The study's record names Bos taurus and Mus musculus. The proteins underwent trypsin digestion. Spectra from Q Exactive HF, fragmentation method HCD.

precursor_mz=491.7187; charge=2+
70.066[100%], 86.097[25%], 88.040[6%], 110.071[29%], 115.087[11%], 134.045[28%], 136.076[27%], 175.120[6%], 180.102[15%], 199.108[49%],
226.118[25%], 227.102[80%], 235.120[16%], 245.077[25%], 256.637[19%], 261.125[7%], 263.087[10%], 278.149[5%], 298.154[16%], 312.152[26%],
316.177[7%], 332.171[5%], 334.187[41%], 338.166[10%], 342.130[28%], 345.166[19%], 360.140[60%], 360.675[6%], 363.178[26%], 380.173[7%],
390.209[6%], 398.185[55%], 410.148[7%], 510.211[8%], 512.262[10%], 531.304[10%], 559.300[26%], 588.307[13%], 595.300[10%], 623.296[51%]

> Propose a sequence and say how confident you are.
LM[+15.9949]HPQPED - very strong

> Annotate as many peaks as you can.
134.045 is y1 +D; 263.087 is y2 +E; 360.140 is y3 +P; 261.125 is b2 +LM[+15.9949]; 398.185 is b3 +H; 623.296 is b5 +PQ; 312.152 is b5^2+; 360.675 is b6^2+ +P; 245.077 is y2-H2O; 342.130 is y3-H2O; 334.187 is b3-CH4SO; 380.173 is b3-H2O; 559.300 is b5-CH4SO; 595.300 is a5; 199.108 is internal PE-CO; 226.118 is internal PQ; 227.102 is internal PE; 235.120 is internal HP; 363.178 is internal HPQ; 510.211 is internal M[+15.9949]HPQ; 70.066 is imm. P; 86.097 is imm. L/I; 88.040 is imm. D; 110.071 is imm. H

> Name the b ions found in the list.
b2, b3, b5 and b6.

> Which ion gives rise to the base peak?
m/z 70.066: imm. P, the immonium ion of proline.